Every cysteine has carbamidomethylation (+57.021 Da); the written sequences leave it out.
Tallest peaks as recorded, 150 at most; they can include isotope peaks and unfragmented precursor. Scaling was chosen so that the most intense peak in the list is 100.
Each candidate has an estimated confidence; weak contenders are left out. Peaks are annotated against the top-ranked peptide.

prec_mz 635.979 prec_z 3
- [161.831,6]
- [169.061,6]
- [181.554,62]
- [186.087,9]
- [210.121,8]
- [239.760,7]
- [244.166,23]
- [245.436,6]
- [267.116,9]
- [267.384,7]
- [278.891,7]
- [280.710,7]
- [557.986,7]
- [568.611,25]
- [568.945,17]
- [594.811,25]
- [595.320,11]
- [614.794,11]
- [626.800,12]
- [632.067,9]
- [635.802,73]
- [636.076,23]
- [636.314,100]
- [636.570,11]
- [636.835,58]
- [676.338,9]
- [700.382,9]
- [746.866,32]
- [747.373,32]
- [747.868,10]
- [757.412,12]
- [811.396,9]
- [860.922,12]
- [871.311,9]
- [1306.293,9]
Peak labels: 244.166 y2 +PK; 746.866 y14^2; 811.396 y15^2 +E; 860.922 y16^2 +V; 186.087 b2 +GQ; 169.061 b2-NH3; 747.373 y14^2 M+1; 747.868 y14^2 M+2
Peptide call: GQVEPEDPKGQVGPEDPK
How sure: tentative
Neutral mass: 1904.915 Da

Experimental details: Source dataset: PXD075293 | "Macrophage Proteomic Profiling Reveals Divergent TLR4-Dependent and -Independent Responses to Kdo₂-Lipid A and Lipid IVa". The biological material was derived from Mus musculus. Immortalized mouse bone-marrow-derived macrophages were stimulated with hexa-acylated Kdo2-lipid A or tetra-acylated lipid IVa extracellularly, by transfection, or by Pam3CSK4 priming followed by transfection (non-canonical inflammasome stimulation), and profiled by label-free proteomics. These runs are a pilot comparing acyloxyacyl hydrolase (AOAH) knockout and wild-type macrophages under double stimulation with Kdo2-lipid A. Conditions of this sample: strain: immortalized bone-marrow-derived macrophages (iBMDM); material: cells; genotype: wild type; treatment: Pam3CSK4 priming then transfected Kdo2-lipid A (double stimulation); time: 6 h priming then 24 h transfection. The protease here was trypsin. Instrument and fragmentation method: LTQ Orbitrap Elite, HCD.